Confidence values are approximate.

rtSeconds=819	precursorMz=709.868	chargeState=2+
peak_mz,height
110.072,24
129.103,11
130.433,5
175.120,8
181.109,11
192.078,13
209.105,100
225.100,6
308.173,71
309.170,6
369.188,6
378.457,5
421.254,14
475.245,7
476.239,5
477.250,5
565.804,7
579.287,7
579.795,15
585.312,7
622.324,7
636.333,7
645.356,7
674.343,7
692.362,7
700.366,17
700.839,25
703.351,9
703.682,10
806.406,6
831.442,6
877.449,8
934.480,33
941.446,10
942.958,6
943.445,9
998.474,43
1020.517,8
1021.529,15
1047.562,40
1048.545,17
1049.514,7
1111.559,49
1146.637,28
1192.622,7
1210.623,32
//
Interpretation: AHVLGAM(+15.99)YQSGLR
Confidence in the match: 0.99
PTMs: oxidation on M7
Bond coverage: 6 of 12
Protein's organism: Acididesulfobacillus acetoxydans
Measured neutral mass: 1417.721 Da
Order not fixed by the main ion series: A6-L12
Fragment annotation: {"y1": 175.120, "y8": 941.446, "y9": 998.474, "y10": 1111.559, "y11": 1210.623, "y12^2+": 674.343, "b2": 209.105, "b3": 308.173, "b4": 421.254, "y8-CH4SO": 877.449, "y9-CH4SO": 934.480, "y10-CH4SO": 1047.562, "y11-H2O": 1192.622, "a2": 181.109, "immonium H": 110.072}

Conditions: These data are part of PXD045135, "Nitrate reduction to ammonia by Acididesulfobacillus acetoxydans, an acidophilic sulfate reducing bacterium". This sample is of Acididesulfobacillus acetoxydans origin. The sample: strain: DSM 29876; material: cells; medium: anoxic basal medium with glycerol and yeast extract; time: mid-exponential phase; treatment: nitrate as electron acceptor (20 mM nitrate). Cleavage enzyme: trypsin. How were the spectra acquired? On Orbitrap Exploris 480, using HCD.